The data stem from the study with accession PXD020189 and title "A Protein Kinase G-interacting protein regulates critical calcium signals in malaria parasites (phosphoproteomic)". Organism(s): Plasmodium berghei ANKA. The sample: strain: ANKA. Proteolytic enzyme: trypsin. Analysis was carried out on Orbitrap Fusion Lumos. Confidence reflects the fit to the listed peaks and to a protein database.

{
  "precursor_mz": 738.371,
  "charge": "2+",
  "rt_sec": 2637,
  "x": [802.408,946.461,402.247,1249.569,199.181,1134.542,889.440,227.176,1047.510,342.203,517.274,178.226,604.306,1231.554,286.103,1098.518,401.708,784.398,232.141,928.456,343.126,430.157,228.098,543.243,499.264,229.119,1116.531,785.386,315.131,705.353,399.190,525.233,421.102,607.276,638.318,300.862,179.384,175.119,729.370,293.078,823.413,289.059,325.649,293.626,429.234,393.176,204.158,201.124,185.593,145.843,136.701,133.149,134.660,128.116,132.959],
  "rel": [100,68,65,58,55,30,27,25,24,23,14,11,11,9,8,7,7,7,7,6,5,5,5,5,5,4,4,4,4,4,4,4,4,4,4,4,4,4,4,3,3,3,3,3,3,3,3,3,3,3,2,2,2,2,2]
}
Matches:
#1 LLDSTGSPTSN(+0.98)GIGR: 99%
Molecular formula: C60H102N18O25 | Monoisotopic mass: 1474.7264 Da | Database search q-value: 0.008 | Protein match: LCCL domain-containing protein (PBANKA_1035200, A0A509ANB6) | Order not shown by the fragments: G12-I13
Assignments:
* 175.119 = y1
* 199.181 = a2
* 201.124 = int LD-CO
* 227.176 = b2
* 229.119 = int LD
* 232.141 = y2
* 342.203 = b3
* 401.708 = y8²⁺
* 402.247 = y4
* 429.234 = b4
* 517.274 = y5
* 604.306 = y6
* 705.353 = y7
* 729.370 = parent-H2O²⁺
* 784.398 = y8-H2O
* 785.386 = y8-NH3
* 802.408 = y8
* 889.440 = y9
* 928.456 = y10-H2O
* 946.461 = y10
* 1047.510 = y11
* 1116.531 = y12-H2O
* 1134.542 = y12
* 1231.554 = y13-H2O
* 1249.569 = y13